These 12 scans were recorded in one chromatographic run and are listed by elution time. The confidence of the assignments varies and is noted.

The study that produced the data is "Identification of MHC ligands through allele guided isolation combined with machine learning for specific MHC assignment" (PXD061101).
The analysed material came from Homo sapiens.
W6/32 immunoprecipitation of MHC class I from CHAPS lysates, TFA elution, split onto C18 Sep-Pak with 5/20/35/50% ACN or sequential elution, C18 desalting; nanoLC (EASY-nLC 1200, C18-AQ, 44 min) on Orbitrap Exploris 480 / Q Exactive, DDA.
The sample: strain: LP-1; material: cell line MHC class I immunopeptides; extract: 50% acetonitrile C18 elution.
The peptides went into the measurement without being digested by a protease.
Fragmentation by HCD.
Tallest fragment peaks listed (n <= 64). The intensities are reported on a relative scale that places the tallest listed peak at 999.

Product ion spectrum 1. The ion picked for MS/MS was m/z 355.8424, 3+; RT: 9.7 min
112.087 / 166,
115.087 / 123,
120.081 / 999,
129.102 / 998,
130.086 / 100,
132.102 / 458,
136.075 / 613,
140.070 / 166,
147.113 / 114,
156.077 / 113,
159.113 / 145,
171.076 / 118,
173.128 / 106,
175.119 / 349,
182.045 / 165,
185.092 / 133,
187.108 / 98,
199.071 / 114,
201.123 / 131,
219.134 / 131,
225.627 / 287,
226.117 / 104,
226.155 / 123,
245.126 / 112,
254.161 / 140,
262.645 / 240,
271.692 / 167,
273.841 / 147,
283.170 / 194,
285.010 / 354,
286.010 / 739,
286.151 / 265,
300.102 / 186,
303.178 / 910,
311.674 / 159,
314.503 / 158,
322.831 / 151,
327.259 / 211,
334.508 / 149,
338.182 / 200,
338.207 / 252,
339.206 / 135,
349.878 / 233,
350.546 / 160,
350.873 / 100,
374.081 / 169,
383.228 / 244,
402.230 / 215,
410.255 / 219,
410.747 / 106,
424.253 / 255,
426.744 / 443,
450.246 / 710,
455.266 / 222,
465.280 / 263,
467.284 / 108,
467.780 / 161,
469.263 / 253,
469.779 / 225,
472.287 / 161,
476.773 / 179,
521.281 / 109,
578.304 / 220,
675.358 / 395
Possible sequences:
1. DM[Oxidation]KPGAFQR, probability 0.99
What each peak is: [(112.087, "immonium R-NH3"), (120.081, "immonium F"), (175.119, "y1"), (199.071, "b2-CH4SO"), (225.627, "y3++"), (226.117, "internal-PGA"), (286.151, "y2-NH3"), (303.178, "y2"), (334.508, "p-CH4SO+++"), (338.182, "y6++"), (402.230, "y7++"), (450.246, "y3"), (521.281, "y4"), (578.304, "y5"), (675.358, "y6")]

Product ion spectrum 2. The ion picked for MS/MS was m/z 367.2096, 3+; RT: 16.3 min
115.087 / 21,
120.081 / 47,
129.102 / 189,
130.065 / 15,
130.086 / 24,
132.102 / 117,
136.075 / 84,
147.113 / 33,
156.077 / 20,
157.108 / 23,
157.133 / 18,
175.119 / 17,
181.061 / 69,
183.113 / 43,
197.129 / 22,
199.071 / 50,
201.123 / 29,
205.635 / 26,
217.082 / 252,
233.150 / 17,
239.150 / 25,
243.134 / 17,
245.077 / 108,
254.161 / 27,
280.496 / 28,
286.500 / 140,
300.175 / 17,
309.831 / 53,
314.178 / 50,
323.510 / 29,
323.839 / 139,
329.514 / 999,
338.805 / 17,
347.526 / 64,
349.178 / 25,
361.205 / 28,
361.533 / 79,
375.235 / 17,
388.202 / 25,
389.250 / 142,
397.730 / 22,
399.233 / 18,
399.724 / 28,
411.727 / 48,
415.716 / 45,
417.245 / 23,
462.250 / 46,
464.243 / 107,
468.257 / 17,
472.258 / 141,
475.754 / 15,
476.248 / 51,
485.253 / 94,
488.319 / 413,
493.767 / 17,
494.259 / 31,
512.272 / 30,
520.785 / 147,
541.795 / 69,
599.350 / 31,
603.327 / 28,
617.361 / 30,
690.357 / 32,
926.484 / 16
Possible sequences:
1. RPRSWREL, probability 0.90
What each peak is: [(132.102, "y1"), (205.635, "b3++"), (243.134, "y2-H2O"), (254.161, "b2"), (361.205, "p-H2O+++"), (361.533, "p-NH3+++"), (399.233, "y3-H2O"), (411.727, "b6-NH3++"), (417.245, "y3"), (472.258, "y7++"), (475.754, "b7-H2O++"), (476.248, "b7-NH3++"), (603.327, "y4"), (690.357, "y5"), (926.484, "y7-NH3")]

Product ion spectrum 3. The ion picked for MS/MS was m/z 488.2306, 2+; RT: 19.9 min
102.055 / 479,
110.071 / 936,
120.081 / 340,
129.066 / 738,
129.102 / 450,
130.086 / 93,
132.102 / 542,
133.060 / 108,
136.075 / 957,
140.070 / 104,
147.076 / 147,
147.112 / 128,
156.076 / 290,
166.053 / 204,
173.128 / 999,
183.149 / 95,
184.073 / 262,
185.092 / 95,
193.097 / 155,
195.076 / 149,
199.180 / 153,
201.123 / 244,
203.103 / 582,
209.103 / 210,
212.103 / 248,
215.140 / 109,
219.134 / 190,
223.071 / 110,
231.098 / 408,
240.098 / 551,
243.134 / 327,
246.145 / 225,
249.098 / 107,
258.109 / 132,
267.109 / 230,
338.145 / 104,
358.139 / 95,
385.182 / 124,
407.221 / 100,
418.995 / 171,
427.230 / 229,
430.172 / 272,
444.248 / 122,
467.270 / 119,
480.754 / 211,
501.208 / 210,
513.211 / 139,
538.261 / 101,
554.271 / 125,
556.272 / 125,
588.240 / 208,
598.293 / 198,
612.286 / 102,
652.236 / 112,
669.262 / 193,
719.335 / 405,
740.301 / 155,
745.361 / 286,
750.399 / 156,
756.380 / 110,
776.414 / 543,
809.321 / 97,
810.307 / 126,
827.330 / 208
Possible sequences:
1. TEFGGVTQH, probability 0.70
What each peak is: [(102.055, "immonium E"), (110.071, "immonium H"), (120.081, "immonium F"), (156.076, "y1"), (203.103, "a2"), (231.098, "b2"), (267.109, "y2-NH3"), (385.182, "y3"), (598.293, "y6"), (745.361, "y7")]

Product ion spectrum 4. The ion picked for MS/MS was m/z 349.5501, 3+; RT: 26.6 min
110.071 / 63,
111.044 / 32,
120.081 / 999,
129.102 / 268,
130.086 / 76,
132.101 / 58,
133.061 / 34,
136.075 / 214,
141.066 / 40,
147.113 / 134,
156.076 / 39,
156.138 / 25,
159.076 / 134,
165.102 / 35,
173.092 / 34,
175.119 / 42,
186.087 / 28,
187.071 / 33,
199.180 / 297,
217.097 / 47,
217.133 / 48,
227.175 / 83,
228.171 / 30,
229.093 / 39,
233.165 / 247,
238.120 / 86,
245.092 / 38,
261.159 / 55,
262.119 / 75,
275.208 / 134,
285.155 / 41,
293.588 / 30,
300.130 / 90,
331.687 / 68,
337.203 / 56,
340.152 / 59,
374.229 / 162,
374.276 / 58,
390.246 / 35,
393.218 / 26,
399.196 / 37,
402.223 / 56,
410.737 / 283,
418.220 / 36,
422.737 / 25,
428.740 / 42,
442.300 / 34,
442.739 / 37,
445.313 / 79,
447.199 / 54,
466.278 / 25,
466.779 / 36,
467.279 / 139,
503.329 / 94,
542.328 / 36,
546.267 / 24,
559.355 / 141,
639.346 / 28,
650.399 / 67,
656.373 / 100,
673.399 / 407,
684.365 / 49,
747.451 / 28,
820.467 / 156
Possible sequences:
1. ILFNNAVKK, probability 0.99
What each peak is: [(120.081, "immonium F"), (129.102, "y1-H2O"), (130.086, "y1-NH3"), (147.113, "y1"), (186.087, "internal-NA"), (199.180, "a2"), (227.175, "b2"), (228.171, "internal-VK"), (229.093, "internal-NN"), (233.165, "internal-LF-CO"), (261.159, "internal-LF"), (262.119, "internal-FN"), (275.208, "y2"), (285.155, "internal-NAV"), (300.130, "internal-NNA"), (337.203, "y6++"), (374.276, "y3"), (399.196, "internal-NNAV"), (402.223, "y7-NH3++"), (410.737, "y7++"), (445.313, "y4"), (447.199, "internal-FNNA"), (467.279, "y8++"), (542.328, "y5-NH3"), (559.355, "y5"), (656.373, "y6-NH3"), (673.399, "y6"), (820.467, "y7")]
Apparently also in the isolation window: DANPFLSKR, 3+, precursor 349.86. Ions: y1 175.119, b2 187.071, y3 390.246, y4 503.329, y5 650.399, y6 747.451

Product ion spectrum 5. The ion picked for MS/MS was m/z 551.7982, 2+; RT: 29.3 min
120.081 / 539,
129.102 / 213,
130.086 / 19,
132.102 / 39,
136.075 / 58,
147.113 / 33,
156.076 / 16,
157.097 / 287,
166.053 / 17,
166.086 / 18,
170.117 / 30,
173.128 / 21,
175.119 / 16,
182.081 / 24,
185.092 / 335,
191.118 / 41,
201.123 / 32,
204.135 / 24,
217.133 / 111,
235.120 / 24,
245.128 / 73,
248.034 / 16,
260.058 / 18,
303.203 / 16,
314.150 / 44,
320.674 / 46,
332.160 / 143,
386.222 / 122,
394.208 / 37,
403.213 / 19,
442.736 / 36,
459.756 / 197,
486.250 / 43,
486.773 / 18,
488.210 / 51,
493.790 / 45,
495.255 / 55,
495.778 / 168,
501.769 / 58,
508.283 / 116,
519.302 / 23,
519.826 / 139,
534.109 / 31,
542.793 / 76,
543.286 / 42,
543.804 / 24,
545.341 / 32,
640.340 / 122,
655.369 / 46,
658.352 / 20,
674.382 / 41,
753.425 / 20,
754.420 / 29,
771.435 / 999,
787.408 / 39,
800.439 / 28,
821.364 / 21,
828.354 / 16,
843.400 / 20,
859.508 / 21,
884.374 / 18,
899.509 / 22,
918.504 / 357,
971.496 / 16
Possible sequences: not identified

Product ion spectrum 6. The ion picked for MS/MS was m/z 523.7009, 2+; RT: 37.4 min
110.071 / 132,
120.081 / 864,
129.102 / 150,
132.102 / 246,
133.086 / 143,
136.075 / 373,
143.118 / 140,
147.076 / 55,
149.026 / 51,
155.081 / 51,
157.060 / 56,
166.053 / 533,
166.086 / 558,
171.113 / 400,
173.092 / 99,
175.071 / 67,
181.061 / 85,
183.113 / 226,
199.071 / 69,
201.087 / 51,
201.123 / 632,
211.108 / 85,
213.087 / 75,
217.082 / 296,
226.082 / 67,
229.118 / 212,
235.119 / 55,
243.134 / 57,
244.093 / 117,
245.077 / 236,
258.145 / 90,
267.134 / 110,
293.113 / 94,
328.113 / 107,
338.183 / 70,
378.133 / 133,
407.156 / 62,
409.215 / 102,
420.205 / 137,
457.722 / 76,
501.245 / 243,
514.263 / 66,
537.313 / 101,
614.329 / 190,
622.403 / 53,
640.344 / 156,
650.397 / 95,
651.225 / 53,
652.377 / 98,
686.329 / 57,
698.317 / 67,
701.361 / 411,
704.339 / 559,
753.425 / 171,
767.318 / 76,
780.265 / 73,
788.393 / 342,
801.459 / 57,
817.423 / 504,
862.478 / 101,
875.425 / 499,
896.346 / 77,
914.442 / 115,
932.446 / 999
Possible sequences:
1. DEYENETF, probability 0.40
What each peak is: [(120.081, "immonium F"), (136.075, "immonium Y"), (166.086, "y1"), (217.082, "a2"), (245.077, "b2"), (267.134, "y2"), (407.156, "internal-YEN"), (651.225, "b5"), (780.265, "b6")]

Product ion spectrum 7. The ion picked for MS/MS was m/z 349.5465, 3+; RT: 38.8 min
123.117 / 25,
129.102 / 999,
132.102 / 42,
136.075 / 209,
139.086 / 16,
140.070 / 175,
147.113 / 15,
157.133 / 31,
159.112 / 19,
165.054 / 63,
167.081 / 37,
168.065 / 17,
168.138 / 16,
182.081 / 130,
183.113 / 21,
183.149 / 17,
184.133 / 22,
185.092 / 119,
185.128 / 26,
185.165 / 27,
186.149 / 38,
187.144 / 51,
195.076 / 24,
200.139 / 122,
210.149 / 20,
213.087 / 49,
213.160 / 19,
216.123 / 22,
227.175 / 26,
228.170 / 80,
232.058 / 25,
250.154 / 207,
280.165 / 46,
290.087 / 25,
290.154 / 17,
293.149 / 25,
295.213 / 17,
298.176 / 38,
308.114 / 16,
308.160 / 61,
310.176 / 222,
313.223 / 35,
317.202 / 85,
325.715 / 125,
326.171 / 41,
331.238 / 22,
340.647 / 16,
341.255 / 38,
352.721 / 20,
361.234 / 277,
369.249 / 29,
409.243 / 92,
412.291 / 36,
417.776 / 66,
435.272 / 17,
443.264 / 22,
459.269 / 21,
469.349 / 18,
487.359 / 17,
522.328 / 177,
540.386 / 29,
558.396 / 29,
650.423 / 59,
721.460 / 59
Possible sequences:
1. PEVAKYLKV, probability 0.80
What each peak is: [(136.075, "immonium Y"), (228.170, "y2-H2O"), (298.176, "a3"), (308.160, "b3-H2O"), (317.202, "y5-NH3++"), (325.715, "y5++"), (326.171, "b3"), (341.255, "y3-H2O"), (352.721, "y6-NH3++"), (361.234, "y6++"), (522.328, "y4"), (650.423, "y5"), (721.460, "y6")]

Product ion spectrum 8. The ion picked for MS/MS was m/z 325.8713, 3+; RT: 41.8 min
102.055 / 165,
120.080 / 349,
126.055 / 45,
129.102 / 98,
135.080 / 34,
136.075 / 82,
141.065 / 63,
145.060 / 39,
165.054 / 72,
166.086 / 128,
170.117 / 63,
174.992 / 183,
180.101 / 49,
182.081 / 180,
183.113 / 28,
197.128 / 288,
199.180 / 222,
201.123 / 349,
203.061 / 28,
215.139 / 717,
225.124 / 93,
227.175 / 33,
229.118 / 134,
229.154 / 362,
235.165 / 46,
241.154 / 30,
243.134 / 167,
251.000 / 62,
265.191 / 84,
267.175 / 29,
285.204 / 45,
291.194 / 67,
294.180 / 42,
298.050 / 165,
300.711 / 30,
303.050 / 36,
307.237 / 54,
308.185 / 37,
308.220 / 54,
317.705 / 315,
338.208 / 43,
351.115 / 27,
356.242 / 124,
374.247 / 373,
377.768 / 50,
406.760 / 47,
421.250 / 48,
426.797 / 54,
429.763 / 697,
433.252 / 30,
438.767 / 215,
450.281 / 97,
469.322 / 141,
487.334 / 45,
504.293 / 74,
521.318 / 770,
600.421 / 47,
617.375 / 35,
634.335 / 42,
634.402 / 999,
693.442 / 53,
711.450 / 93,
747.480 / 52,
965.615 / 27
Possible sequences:
1. VELLARKF, probability 0.99
What each peak is: [(102.055, "immonium E"), (120.080, "immonium F"), (166.086, "y1"), (199.180, "internal-LL-CO"), (201.123, "a2"), (215.139, "internal-EL-CO"), (225.124, "internal-EL-H2O"), (227.175, "internal-LL"), (229.118, "b2"), (243.134, "internal-EL"), (285.204, "internal-RK"), (294.180, "y2"), (317.705, "y5++"), (356.242, "internal-ARK"), (374.247, "y6++"), (429.763, "y7-H2O++"), (433.252, "y3-NH3"), (438.767, "y7++"), (450.281, "y3"), (469.322, "internal-LARK"), (504.293, "y4-NH3"), (521.318, "y4"), (617.375, "y5-NH3"), (634.402, "y5"), (747.480, "y6")]

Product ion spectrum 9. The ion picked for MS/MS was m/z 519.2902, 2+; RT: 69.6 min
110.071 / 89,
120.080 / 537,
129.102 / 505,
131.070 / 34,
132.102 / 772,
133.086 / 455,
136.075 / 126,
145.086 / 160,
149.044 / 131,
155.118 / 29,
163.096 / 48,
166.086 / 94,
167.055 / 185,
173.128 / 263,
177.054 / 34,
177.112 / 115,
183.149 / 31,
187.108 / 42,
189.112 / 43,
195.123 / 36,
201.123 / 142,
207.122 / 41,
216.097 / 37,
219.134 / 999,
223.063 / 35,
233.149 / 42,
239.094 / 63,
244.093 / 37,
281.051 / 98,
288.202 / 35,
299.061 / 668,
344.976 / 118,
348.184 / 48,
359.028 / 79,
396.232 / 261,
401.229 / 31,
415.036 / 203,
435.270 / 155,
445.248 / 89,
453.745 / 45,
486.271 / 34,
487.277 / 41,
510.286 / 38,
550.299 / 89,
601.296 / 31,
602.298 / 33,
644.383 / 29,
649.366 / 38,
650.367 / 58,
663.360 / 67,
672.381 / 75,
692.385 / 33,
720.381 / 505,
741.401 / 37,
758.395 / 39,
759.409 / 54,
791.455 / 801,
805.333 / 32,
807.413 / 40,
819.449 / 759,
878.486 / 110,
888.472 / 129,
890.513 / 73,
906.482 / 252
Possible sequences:
1. FPRVYGVSL, probability 0.90
What each peak is: [(120.080, "immonium F"), (132.102, "y1"), (136.075, "immonium Y"), (187.108, "internal-VS"), (201.123, "y2-H2O"), (219.134, "y2"), (401.229, "b3"), (453.745, "b8++"), (510.286, "p-H2O++"), (663.360, "b5"), (672.381, "internal-PRVYGV"), (692.385, "a6"), (720.381, "b6"), (791.455, "a7"), (819.449, "b7"), (878.486, "a8"), (888.472, "b8-H2O"), (890.513, "y8"), (906.482, "b8")]

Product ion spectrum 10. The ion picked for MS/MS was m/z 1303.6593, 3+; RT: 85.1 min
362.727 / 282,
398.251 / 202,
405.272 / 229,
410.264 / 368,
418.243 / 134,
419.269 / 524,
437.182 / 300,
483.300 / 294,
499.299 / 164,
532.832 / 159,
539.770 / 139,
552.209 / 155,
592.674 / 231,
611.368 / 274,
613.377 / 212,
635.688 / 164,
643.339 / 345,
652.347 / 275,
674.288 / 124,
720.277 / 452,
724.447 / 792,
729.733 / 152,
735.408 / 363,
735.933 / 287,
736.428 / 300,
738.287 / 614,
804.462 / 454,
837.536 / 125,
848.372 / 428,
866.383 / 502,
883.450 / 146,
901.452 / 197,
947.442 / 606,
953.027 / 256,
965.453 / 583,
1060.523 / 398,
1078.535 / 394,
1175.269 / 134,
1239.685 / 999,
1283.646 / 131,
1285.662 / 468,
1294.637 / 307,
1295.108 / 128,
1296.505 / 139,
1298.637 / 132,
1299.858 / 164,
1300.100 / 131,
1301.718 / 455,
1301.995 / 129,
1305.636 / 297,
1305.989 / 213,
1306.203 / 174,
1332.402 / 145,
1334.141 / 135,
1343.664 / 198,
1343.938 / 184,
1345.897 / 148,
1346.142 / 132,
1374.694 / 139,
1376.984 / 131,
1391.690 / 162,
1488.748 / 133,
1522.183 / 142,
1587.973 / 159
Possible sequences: not identified

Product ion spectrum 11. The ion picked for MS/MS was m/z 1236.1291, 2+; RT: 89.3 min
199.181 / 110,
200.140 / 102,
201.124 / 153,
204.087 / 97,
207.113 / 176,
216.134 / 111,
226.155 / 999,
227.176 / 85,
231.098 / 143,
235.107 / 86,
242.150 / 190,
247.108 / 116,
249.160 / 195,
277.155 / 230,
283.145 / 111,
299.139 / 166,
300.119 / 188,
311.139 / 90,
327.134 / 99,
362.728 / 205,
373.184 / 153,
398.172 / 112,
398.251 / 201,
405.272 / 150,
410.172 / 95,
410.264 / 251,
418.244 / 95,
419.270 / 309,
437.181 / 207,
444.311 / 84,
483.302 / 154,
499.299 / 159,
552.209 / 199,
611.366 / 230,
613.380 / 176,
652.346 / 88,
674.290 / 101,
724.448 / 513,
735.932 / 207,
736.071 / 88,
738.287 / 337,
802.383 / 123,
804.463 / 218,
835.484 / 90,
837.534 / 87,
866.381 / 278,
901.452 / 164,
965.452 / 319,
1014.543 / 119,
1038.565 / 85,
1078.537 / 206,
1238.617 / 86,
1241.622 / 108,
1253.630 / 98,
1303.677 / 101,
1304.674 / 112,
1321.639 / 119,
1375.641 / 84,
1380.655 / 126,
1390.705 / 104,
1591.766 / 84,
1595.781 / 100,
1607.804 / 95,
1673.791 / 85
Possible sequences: no reliable match

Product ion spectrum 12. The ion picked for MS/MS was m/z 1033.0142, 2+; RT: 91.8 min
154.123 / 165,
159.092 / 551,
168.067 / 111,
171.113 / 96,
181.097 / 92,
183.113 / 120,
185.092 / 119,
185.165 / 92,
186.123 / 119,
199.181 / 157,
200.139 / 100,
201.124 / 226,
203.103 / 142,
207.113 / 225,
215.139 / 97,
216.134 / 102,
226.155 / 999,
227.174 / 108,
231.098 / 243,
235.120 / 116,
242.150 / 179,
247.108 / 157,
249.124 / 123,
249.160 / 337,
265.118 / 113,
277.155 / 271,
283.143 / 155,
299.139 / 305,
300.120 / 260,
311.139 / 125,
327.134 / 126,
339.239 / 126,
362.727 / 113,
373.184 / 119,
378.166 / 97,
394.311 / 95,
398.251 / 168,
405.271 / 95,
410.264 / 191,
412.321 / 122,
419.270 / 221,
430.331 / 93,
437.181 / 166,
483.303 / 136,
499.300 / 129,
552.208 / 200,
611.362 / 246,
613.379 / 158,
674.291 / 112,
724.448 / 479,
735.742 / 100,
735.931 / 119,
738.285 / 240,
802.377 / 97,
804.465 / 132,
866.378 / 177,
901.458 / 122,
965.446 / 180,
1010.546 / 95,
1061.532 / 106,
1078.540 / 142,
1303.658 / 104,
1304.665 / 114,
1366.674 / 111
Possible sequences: none found